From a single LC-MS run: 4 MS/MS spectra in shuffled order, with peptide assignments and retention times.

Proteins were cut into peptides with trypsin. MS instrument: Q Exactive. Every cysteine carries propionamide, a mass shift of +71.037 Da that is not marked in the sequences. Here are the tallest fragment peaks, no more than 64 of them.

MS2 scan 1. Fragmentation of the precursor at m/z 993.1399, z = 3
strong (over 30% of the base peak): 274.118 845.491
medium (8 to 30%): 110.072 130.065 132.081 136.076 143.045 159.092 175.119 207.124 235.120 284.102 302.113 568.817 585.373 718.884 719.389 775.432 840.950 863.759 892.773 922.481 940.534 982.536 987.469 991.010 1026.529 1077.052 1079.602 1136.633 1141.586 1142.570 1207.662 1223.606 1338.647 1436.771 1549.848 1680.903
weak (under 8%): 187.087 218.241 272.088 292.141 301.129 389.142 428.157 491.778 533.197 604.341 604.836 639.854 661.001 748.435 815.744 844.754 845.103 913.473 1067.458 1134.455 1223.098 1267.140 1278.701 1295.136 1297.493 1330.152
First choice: DWSGSYETAHYMLGTAAGPHPYPTIVR - 99%
Explained peaks:
* 110.072 = immonium H
* 136.076 = immonium Y
* 159.092 = immonium W
* 175.119 = y1
* 207.124 = internal PH-CO
* 235.120 = internal PH
* 274.118 = a2
* 284.102 = b2-H2O
* 292.141 = internal GPH
* 301.129 = internal HY
* 302.113 = b2
* 389.142 = b3
* 428.157 = b4-H2O
* 491.778 = y8++
* 533.197 = b5
* 568.817 = y10++
* 585.373 = y5
* 604.341 = y11++
* 639.854 = y12++
* 718.884 = y14++
* 719.389 = y14++ M+1
* 748.435 = y6
* 775.432 = y15++
* 840.950 = y16++
* 845.491 = y7
* 863.759 = y24+++
* 892.773 = y25+++
* 913.473 = y17-H2O++
* 922.481 = y17++
* 982.536 = y8
* 987.469 = prec-NH3+++
* 991.010 = y18++
* 1026.529 = y19++
* 1077.052 = y20++
* 1079.602 = y9
* 1134.455 = b10
* 1136.633 = y10
* 1141.586 = y21++
* 1207.662 = y11
* 1223.098 = y22++
* 1223.606 = y22++ M+1
* 1278.701 = y12
* 1295.136 = y24++
* 1330.152 = y25-NH3++
* 1338.647 = y25++
* 1436.771 = y14
* 1549.848 = y15
* 1680.903 = y16
Retention time: 43.4 min

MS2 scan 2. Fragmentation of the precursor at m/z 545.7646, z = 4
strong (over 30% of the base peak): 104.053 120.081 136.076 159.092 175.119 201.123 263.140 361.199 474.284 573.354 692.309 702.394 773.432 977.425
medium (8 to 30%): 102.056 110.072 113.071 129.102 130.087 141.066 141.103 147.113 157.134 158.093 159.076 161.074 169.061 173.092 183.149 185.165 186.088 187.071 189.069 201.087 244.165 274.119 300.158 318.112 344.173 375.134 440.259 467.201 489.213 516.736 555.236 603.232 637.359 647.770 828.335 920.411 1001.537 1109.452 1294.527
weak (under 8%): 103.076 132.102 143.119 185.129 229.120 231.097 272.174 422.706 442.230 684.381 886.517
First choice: ANSGHPGAPMGMADIAEVLWR - 99%
Explained peaks:
* 102.056 = immonium E
* 104.053 = immonium M
* 110.072 = immonium H
* 157.134 = internal IA-CO
* 158.093 = a2
* 159.076 = internal AD-CO
* 159.092 = immonium W
* 161.074 = internal MG-CO
* 169.061 = b2-NH3
* 173.092 = internal AE-CO
* 175.119 = y1
* 185.129 = internal IA
* 186.088 = b2
* 187.071 = internal AD
* 189.069 = internal MG
* 201.087 = internal AE
* 201.123 = internal DI-CO
* 229.120 = internal DI
* 274.119 = b6-NH3++
* 300.158 = internal ADI
* 318.112 = internal MAD
* 344.173 = y2-NH3
* 361.199 = y2
* 375.134 = internal GMAD
* 467.201 = b5
* 474.284 = y3
* 489.213 = b11++
* 573.354 = y4
* 603.232 = internal PMGMAD
* 647.770 = b14++
* 684.381 = y5-H2O
* 692.309 = b8
* 702.394 = y5
* 773.432 = y6
* 886.517 = y7
* 920.411 = b10
* 977.425 = b11
* 1001.537 = y8
* 1294.527 = b14
Retention time: 53.2 min

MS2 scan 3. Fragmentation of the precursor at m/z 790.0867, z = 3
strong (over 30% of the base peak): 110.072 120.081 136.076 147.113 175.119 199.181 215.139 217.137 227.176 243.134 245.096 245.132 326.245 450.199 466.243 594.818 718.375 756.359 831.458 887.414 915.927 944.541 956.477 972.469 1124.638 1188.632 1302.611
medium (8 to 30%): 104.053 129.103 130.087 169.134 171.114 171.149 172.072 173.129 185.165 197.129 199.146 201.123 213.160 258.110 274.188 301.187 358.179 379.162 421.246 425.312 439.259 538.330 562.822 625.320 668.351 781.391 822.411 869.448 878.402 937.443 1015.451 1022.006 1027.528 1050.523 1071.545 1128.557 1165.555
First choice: LLVVIGPCSIHDLDAAVDYAGR - 99%
Explained peaks:
* 110.072 = immonium H
* 136.076 = immonium Y
* 175.119 = y1
* 199.181 = a2
* 227.176 = b2
* 258.110 = internal DAA
* 326.245 = b3
* 425.312 = b4
* 466.243 = y4
* 822.411 = y8
* 887.414 = y16++
* 915.927 = y17++
* 937.443 = y9
* 972.469 = y18++
* 1022.006 = y19++
* 1050.523 = y10
* 1071.545 = y20++
* 1165.555 = y11
* 1302.611 = y12
Probably mixed in: ELLTVAADAGDEGTASLMSDYIK (3+, m/z 790.72): y1 147.113, b2 243.134, y5 625.320, y6 756.359, y7 869.448, y8 956.477, y10 1128.557
Retention time: 51.0 min

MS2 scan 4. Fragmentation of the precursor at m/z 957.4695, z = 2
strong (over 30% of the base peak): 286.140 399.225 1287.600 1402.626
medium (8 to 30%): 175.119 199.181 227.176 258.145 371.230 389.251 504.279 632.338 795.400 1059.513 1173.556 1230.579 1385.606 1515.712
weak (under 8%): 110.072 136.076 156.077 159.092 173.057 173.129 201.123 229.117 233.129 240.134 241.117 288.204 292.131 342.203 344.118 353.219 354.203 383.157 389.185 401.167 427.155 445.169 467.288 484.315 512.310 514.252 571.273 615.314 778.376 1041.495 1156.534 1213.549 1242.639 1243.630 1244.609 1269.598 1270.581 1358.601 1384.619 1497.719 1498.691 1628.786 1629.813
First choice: GDILIDGGNTYYQDTIR - 99%
Explained peaks:
* 136.076 = immonium Y
* 173.057 = b2
* 175.119 = y1
* 199.181 = internal IL-CO
* 201.123 = internal DI-CO
* 227.176 = internal IL
* 229.117 = internal DI
* 258.145 = a3
* 286.140 = b3
* 288.204 = y2
* 292.131 = internal YQ
* 342.203 = internal DIL
* 344.118 = internal DGGN
* 371.230 = a4
* 389.251 = y3
* 399.225 = b4
* 484.315 = a5
* 504.279 = y4
* 512.310 = b5
* 615.314 = y5-NH3
* 632.338 = y5
* 778.376 = y6-NH3
* 795.400 = y6
* 1041.495 = y8-H2O
* 1059.513 = y8
* 1156.534 = y9-NH3
* 1173.556 = y9
* 1213.549 = y10-NH3
* 1230.579 = y10
* 1269.598 = y11-H2O
* 1270.581 = y11-NH3
* 1287.600 = y11
* 1384.619 = y12-H2O
* 1385.606 = y12-NH3
* 1402.626 = y12
* 1498.691 = y13-NH3
* 1515.712 = y13
* 1628.786 = y14
Retention time: 39.0 min